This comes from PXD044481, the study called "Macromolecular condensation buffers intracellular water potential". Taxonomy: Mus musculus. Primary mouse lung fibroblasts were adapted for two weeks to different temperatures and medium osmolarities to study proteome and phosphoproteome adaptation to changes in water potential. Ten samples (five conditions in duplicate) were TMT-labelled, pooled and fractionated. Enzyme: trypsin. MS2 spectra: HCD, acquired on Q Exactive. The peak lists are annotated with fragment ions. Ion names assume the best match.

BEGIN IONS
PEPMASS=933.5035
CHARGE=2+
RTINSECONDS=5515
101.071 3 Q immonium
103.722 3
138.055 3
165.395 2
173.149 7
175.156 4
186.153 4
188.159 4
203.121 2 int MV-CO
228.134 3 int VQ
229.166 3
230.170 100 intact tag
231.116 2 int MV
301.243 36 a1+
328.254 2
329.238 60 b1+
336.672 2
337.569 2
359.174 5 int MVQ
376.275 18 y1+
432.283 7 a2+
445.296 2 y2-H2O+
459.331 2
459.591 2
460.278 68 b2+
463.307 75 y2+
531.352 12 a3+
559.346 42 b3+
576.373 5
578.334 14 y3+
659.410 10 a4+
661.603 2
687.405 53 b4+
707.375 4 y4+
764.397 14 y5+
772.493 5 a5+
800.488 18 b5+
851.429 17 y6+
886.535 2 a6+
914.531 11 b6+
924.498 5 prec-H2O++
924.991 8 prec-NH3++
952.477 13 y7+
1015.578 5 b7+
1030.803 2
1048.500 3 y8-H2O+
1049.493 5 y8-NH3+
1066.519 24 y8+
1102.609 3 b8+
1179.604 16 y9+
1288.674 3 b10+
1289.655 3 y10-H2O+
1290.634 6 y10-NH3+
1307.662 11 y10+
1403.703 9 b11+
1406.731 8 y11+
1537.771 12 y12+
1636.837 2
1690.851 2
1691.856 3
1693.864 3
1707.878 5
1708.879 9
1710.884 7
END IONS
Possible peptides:
  (+229.16)-VMVQINTSGEDSK(+229.16): 0.99
Modifications: a TMT 6/10/11-plex tag on the N-terminus and a TMT 6/10/11-plex tag on K13; Elemental formula: C73[13C]8H138N18[15N]2O27S; Calculated monoisotopic mass: 1864.9970 Da; Explained intensity: 90%; Backbone bonds with an ion: 12 of 12; Protein match: Pyridoxal phosphate homeostasis protein (Plpbp, Q9Z2Y8); Protein positions: 141-153; Measured neutral mass: 1864.992 Da